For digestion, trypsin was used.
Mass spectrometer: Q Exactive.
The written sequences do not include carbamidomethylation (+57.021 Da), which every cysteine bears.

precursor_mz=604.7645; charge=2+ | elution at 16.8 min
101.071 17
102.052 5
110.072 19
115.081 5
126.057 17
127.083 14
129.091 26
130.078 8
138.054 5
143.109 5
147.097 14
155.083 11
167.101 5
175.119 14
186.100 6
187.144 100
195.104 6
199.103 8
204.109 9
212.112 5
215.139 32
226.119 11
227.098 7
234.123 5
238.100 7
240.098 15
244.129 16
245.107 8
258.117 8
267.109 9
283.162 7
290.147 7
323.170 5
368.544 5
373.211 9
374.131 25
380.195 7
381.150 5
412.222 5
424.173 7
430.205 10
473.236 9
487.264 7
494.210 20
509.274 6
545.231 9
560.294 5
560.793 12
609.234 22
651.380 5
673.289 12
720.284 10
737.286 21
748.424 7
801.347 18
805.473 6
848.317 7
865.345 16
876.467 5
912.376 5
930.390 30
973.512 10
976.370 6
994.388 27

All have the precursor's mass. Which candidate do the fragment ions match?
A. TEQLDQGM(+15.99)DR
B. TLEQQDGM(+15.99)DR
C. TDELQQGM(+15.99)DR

B. Matched b and y ions stand at 4 for A, 8 for B and 3 for C.

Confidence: 99%
Annotated peaks:
| m/z | ion |
|---|---|
| 175.119 | y1 |
| 290.147 | y2 |
| 494.210 | y4 |
| 609.234 | y5 |
| 737.286 | y6 |
| 865.345 | y7 |
| 994.388 | y8 |
| 215.139 | b2 |
| 430.205 | y4-CH4SO |
| 673.289 | y6-CH4SO |
| 801.347 | y7-CH4SO |
| 848.317 | y7-NH3 |
| 424.173 | y7-H2O++ |
| 930.390 | y8-CH4SO |
| 976.370 | y8-H2O |
| 545.231 | y9-H2O++ |
| 187.144 | a2 |
| 101.071 | imm Q |